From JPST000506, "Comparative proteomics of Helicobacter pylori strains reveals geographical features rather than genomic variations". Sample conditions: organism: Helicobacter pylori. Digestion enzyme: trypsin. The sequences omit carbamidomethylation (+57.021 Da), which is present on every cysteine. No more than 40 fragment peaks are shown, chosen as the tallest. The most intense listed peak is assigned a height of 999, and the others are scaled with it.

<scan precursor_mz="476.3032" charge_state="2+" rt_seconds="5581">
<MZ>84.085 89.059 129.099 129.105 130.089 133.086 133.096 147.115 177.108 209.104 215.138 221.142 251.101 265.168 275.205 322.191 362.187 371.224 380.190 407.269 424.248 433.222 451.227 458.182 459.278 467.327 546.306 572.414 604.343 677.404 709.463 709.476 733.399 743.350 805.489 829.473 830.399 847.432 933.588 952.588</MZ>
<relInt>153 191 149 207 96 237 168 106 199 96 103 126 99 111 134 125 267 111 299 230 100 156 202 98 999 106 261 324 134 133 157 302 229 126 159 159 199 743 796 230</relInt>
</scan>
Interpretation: ELHALIKK
Assignment confidence: 95%
Chemical formula: C44H78N12O11
Intensity explained: 29%
Backbone bonds with an ion: 5 of 7
Precursor neutral mass: 950.592 Da
Residues whose order the peaks leave open: E1-L2
Explained peaks: y1-NH3 at 130.089; y1 at 147.115; a2 at 215.138; y2 at 275.205; b3-H2O at 362.187; b3 at 380.190; b4-H2O at 433.222; b4 at 451.227; b5-H2O at 546.306; y5 at 572.414; b6 at 677.404; y6 at 709.476; b7 at 805.489